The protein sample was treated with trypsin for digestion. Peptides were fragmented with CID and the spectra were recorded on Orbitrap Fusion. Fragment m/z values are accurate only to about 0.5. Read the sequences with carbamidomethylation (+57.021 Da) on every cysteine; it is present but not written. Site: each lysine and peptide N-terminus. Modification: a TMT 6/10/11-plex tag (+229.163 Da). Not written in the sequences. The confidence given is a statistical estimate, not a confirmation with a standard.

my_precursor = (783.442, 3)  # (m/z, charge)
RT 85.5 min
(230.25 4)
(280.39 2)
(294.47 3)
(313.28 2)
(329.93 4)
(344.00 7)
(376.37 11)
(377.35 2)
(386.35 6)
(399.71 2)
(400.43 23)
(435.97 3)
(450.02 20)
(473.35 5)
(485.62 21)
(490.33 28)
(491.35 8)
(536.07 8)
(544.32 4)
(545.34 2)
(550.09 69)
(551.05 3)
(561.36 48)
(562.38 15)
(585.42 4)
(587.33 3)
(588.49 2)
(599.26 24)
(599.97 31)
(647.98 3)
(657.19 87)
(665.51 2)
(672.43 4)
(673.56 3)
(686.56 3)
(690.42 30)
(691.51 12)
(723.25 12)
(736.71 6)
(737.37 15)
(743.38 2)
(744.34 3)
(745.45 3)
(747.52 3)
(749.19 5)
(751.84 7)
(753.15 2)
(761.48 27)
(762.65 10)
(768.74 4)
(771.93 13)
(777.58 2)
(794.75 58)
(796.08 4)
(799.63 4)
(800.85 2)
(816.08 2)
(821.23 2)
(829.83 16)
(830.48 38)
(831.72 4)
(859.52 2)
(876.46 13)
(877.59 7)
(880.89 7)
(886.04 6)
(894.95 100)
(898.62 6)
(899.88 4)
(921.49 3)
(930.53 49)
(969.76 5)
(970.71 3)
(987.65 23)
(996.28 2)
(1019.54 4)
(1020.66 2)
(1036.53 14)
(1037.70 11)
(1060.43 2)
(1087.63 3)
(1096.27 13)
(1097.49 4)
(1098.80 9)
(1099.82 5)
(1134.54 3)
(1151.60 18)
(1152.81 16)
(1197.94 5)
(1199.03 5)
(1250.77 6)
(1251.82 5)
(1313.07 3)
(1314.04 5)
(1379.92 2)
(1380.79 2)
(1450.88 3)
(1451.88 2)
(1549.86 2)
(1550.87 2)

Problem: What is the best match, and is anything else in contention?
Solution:
- KVIVAEVDCDAEANK, almost certain

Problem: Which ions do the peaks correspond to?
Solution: 376.37 y(1) +K | 490.33 y(2) +N | 561.36 y(3) +A | 690.42 y(4) +E | 761.48 y(5) +A | 876.46 y(6) +D | 1036.53 y(7) +C | 1151.60 y(8) +D | 587.33 b(1) +K | 686.56 b(2) +V | 799.63 b(3) +I | 400.43 b(3)²⁺ | 898.62 b(4) +V | 450.02 b(4)²⁺ | 969.76 b(5) +A | 485.62 b(5)²⁺ | 1098.80 b(6) +E | 550.09 b(6)²⁺ | 1197.94 b(7) +V | 599.26 b(7)²⁺ | 657.19 b(8)²⁺ +D | 737.37 b(9)²⁺ +C | 794.75 b(10)²⁺ +D | 829.83 b(11)²⁺ +A | 894.95 b(12)²⁺ +E | 473.35 y(2)-NH3 | 544.32 y(3)-NH3 | 672.43 y(4)-H2O | 1134.54 y(8)-NH3 | 647.98 b(8)-H2O²⁺ | 377.35 y(1) M+1 | 491.35 y(2) M+1 | 545.34 y(3)-NH3 M+1 | 562.38 y(3) M+1 | 588.49 b(1) M+1 | 691.51 y(4) M+1 | 762.65 y(5) M+1 | 877.59 y(6) M+1 | 970.71 b(5) M+1 | 1037.70 y(7) M+1 | 1099.82 b(6) M+1 | 1199.03 b(7) M+1

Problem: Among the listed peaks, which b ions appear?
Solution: b1, b2, b3, b4, b5, b6, b7, b8, b9, b10, b11 and b12.

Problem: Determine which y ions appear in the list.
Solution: y1, y2, y3, y4, y5, y6, y7 and y8.

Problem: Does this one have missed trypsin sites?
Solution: Uncut after K1; total 1.

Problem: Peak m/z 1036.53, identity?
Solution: The peak at m/z 1036.53 is assigned to y(7), which represents the last 7 residues (CDAEANK), charge 1+.